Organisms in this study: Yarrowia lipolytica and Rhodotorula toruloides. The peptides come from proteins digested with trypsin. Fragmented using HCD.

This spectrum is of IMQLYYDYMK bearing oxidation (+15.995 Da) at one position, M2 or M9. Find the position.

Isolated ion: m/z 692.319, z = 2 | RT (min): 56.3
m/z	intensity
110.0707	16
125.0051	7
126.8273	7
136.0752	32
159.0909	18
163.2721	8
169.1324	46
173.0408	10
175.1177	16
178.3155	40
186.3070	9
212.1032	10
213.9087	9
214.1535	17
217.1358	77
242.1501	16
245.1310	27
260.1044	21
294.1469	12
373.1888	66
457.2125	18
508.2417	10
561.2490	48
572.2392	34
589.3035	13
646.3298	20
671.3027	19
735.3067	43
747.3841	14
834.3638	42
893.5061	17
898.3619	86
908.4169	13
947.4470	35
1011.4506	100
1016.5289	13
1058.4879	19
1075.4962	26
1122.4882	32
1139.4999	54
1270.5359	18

When tested against b3 at 373.1888, y6 at 898.3619 and y7 at 1011.4506, the placement at M9 holds and the placement at M2 does not. With the modification at M9, the peptide reads IMQLYYDYM[Oxidation]K.

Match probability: 99%
Labelled peaks:
Imm-Y: 136.08
internal-QL-CO: 214.15
a2: 217.14
internal-QL: 242.15
b2: 245.13
internal-MQ: 260.10
y2: 294.15
b3: 373.19
y3: 457.21
y4-CH4SO: 508.24
y8-H2O++: 561.25
y4: 572.24
y5-CH4SO: 671.30
y5: 735.31
y6-CH4SO: 834.36
y6: 898.36
y7-CH4SO: 947.45
y7: 1011.45
y8-NH3: 1122.49
y8: 1139.50
y9: 1270.54